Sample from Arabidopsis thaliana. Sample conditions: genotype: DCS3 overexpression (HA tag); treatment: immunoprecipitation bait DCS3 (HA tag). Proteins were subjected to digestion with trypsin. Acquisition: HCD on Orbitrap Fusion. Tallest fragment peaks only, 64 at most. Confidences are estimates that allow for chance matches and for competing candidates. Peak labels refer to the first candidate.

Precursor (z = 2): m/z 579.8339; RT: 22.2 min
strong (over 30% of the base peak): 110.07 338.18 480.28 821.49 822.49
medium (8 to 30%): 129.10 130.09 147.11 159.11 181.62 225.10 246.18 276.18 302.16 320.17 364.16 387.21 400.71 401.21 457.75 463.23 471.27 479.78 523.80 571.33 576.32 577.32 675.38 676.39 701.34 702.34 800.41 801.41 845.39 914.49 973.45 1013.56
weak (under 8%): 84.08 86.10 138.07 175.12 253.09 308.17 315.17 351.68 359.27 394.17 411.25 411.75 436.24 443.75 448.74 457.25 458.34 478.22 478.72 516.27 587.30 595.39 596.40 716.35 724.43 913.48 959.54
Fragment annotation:
84.08 immonium K-NH3
86.10 immonium L/I
110.07 immonium H
129.10 y1-H2O
130.09 y1-NH3
147.11 y1
246.18 y2
320.17 b3-H2O
338.18 b3
359.27 y3
364.16 int. HPE
400.71 b7^2
411.25 y7^2
457.25 b8^2
458.34 y4
463.23 int. PEHV
479.78 y8^2
571.33 prec-NH3^2
576.32 int. PEHVL
595.39 y5
675.38 int. PEHVLV
701.34 b6
724.43 y6
800.41 b7
821.49 y7
913.48 b8
First choice: LSHPEHVLVK 99%
Modifications: none
Formula: C53H87N15O14
Calculated monoisotopic mass: 1157.6557 Da
Mass error: -2.1 ppm
Cleavages seen: 8 of 9
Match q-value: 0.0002
Observed mass: 1157.653 Da
Residues the ladder does not order: L1-S2